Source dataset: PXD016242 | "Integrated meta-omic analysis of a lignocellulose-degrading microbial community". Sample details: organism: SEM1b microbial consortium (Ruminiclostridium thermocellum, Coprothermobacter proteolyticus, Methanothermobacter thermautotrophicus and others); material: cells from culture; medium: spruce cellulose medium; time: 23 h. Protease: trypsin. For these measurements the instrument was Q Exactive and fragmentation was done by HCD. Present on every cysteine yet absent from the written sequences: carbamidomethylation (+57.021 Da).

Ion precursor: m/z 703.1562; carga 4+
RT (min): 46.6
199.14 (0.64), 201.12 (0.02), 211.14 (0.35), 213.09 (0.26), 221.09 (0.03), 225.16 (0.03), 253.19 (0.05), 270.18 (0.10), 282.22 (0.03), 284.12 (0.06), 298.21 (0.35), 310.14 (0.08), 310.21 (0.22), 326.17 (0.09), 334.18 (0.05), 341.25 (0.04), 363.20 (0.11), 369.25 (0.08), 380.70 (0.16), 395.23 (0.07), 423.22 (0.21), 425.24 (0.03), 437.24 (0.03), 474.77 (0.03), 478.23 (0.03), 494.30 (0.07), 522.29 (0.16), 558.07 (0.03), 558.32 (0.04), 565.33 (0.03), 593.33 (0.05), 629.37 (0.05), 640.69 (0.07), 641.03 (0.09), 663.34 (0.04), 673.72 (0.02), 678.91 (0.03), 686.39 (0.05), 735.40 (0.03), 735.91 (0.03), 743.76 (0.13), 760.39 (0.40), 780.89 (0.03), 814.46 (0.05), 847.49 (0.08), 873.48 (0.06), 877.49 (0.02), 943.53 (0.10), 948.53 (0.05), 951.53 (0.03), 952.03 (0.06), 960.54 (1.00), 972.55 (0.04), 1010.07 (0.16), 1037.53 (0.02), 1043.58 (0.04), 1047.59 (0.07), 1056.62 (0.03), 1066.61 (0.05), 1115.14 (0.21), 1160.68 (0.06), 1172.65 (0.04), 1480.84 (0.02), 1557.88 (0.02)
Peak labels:
  363.20 y3 +TSR
  478.23 y4 +D
  663.34 y6 +GK
  760.39 y7 +P
  380.70 y7 2+
  873.48 y8 +L
  437.24 y8 2+
  972.55 y9 +V
  1043.58 y10 +A
  522.29 y10 2+
  1480.84 y14
  847.49 y16 2+ +GR
  565.33 y16 3+
  960.54 y18 2+ +PE
  640.69 y18 3+
  1010.07 y19 2+ +V
  673.72 y19 3+
  1066.61 y20 2+ +L
  1115.14 y21 2+ +P
  743.76 y21 3+
  1172.65 y22 2+ +D
  814.46 y23 3+ +P
  199.14 b2 +VV
  298.21 b3 +V
  369.25 b4 +A
  951.53 y18-H2O 2+
  952.03 y18-NH3 2+
  341.25 a4
  211.14 internal PL
  213.09 internal PD
  270.18 internal VVA
  284.12 internal APD
  310.14 internal PDP
  310.21 internal PLV
  326.17 internal DPL
  423.22 internal PDPL
  425.24 internal DPLV
  593.33 internal PLVPEG
  641.03 y18 3+ isotope
Proposed sequence: VVVAPDPLVPEGRPNLLAVLPGKDTSR (confident)
Modifications: none
Molecular formula: C126H213N35O37
Monoisotopic mass: 2808.5862 Da
Precursor mass error: +3.4 ppm
Explained intensity: 85%
Backbone bonds with an ion: 17 of 26
From protein: Succinyl-diaminopimelate desuccinylase (COPRO5265_0246, B5Y767)
Precursor neutral mass: 2808.596 Da
Stretches of unproven order: P10-E11, G12-R13, P14-L17, G22-K23, T25-R27